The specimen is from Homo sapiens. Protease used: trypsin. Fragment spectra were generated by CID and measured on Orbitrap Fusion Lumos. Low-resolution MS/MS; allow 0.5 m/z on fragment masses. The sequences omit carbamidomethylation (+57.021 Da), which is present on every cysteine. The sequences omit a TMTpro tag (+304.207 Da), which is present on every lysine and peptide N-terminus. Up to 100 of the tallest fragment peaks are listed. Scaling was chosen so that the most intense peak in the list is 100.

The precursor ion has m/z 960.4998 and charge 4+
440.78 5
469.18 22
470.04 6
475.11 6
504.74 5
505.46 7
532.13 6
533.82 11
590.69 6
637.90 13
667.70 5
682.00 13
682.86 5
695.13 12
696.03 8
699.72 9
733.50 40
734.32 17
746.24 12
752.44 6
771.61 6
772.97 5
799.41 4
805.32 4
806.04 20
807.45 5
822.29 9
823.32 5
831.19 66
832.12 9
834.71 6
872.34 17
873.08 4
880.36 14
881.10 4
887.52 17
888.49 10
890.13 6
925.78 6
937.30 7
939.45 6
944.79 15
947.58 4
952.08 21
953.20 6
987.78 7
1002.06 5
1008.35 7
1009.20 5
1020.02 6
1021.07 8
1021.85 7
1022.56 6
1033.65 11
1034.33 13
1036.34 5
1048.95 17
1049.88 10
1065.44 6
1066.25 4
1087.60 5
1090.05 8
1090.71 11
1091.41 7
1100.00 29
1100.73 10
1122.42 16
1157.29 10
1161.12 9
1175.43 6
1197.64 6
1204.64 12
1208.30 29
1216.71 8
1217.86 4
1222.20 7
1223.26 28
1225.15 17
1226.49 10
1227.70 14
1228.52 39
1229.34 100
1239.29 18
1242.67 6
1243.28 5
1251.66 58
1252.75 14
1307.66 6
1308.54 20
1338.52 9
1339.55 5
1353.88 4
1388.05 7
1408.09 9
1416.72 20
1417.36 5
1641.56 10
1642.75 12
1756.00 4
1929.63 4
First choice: GIGYGQGAGCLSTDTGEHLGLQFQQSPKPAR (0.99)
Modified residues: only the fixed ones | Matched intensity: 43% | Bond coverage: 18 of 30 | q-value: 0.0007 | Species: Homo sapiens | Residues whose order the peaks leave open: G1-I2, S12-T13, G16-H18, G20-Q22, F23-Q24, Q25-S26, P27-R31
What each peak is:
831.19  y12^2
1251.66  y20^2
733.50  y17^3
1208.30  b10-17
1100.00  y17^2
469.18  b7^2
1416.72  y23^2
1239.29  b22^2
1048.95  y16^2 or y27^3
887.52  y13^2
872.34  y5
1122.42  y29^3
880.36  b6
682.00  y9^2
695.13  b4
1642.75  y12-18
1033.65  b18^2
1157.29  y18^2
1641.56  b14
699.72  y16^3
1338.52  b11
1090.05  b19^2
937.30  b7
1008.35  b8
475.11  b2
1065.44  b9
752.44  b5
532.13  b3
1307.66  y21^2
1339.55  b11 M+1
1087.60  y7
1009.20  b8 M+1
1066.25  b9 M+1